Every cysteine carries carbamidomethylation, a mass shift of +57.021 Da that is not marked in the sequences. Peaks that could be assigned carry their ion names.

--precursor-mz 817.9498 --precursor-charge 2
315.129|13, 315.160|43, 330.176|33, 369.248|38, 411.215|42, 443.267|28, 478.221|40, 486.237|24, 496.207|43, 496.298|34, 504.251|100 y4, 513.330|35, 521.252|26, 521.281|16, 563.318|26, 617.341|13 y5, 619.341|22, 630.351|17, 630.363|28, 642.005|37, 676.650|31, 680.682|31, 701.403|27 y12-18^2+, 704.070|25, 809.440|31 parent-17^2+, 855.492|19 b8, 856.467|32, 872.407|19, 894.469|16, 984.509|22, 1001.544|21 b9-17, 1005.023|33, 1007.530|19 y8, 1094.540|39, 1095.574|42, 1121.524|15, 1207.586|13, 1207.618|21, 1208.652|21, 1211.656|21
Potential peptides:
  TNLVLSNIYIWGNK (prob. 0.90)
Modifications: none
Chemical formula: C76H119N19O21
Calculated mass: 1633.8828 Da
Mass error: +1.4 ppm
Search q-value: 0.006
From protein: Leucine-rich repeat-containing protein 34 (Lrrc34, Q9DAM1)
Residues: 328-341
Observed mass: 1633.885 Da
Order not fixed by the main ion series: T1-S6, N7-I8, W11-K14

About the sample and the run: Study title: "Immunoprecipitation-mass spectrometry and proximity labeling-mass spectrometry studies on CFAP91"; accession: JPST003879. Sample origin: Mus musculus. The study asks which proteins interact with or lie close to the radial spoke 3 protein CFAP91 in mouse testis and sperm. Testis lysates from wild-type mice and from Cfap91 knockout mice rescued with a CFAP91-BioID2-3xFLAG transgene were immunoprecipitated with anti-FLAG. Sperm from the same genotypes were biotin-labelled and streptavidin pull-downs were analysed by LC-MS/MS. The sample: method: nanoLC-MS/MS, timsTOF Pro. The digesting enzyme was trypsin.